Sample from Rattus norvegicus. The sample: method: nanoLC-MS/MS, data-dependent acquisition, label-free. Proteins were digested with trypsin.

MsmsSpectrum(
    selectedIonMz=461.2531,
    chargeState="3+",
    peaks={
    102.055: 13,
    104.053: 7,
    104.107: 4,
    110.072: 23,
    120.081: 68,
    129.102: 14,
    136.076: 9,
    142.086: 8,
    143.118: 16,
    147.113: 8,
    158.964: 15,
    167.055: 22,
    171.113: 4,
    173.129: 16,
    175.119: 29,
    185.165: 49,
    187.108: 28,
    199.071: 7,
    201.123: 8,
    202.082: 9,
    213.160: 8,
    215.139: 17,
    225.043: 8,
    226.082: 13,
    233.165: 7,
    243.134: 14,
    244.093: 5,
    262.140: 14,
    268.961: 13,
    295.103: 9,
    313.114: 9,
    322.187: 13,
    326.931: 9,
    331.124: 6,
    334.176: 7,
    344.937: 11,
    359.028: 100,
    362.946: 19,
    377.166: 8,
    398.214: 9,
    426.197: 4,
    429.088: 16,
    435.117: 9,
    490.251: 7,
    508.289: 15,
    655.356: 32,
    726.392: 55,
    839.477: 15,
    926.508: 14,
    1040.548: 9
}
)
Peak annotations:
* 102.055 = E immonium
* 120.081 = F immonium
* 175.119 = y(1)
* 185.165 = a(2)
* 213.160 = b(2)
* 313.114 = internal-ENS-H2O
* 322.187 = y(2)
* 331.124 = internal-ENS
* 508.289 = y(3)
* 655.356 = y(4)
* 726.392 = y(5)
* 839.477 = y(6)
* 926.508 = y(7)
* 1040.548 = y(8)
Possible peptides:
* VLENSLAFK(+58.01)FR [likely, 75%]